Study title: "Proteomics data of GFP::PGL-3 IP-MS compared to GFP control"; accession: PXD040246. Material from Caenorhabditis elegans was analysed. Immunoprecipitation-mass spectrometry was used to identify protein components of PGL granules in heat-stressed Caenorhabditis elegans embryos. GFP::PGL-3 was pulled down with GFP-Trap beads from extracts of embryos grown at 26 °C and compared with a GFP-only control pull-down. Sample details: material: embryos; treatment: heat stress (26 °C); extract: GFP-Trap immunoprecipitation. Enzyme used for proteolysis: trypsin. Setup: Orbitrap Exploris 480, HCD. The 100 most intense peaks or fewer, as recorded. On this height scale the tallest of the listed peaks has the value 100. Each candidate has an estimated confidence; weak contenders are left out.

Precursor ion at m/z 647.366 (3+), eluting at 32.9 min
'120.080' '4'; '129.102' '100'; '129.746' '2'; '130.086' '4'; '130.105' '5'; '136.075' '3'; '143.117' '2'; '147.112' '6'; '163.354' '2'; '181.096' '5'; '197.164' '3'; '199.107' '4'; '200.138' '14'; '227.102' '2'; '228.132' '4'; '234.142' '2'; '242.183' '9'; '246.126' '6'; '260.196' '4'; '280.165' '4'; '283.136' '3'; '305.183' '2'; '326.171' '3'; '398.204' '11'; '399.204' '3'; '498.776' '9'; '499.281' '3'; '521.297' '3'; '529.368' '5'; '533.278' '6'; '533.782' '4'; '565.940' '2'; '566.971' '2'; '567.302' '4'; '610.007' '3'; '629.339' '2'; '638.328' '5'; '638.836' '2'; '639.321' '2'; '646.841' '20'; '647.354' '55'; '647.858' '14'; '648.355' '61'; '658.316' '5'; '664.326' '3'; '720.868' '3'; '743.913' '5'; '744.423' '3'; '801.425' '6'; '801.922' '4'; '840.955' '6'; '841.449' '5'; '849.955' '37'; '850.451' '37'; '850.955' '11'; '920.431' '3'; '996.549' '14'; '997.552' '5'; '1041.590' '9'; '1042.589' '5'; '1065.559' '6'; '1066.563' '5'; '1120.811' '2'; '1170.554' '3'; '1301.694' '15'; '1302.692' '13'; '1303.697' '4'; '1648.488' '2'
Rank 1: IKPN[Deamidated]GKPYPVNSDVGILK, 99%
Mods: deamidation on N4
Explained intensity: 56%
Protein match: Probable coatomer subunit delta (copd-1, Q09236)
Organism: Caenorhabditis elegans
Interpreted peaks: y1-H2O+ 129.102; y1-NH3+ 130.086; y1-H2O+ 13C 130.105; imm(Y) 136.075; y1+ 147.112; b2+ 242.183; y2+ 260.196; internal KPN[Deamidated]G 398.204; internal KPN[Deamidated]G 13C 399.204; b9++ 498.776; b9++ 13C 499.281; y10++ 521.297; y5+ 529.368; y16+++ 566.971; y16+++ 13C 567.302; internal PN[Deamidated]GKPY 658.316; y14++ 743.913; y15++ 801.425; y15++ 13C 801.922; b16++ 840.955; y16++ 849.955; y16++ 13C 850.451; y16++ 13C2 850.955; b9+ 996.549; b9+ 13C 997.552; y10+ 1041.590; y10+ 13C 1042.589; y12+ 1301.694; y12+ 13C 1302.692; y12+ 13C2 1303.697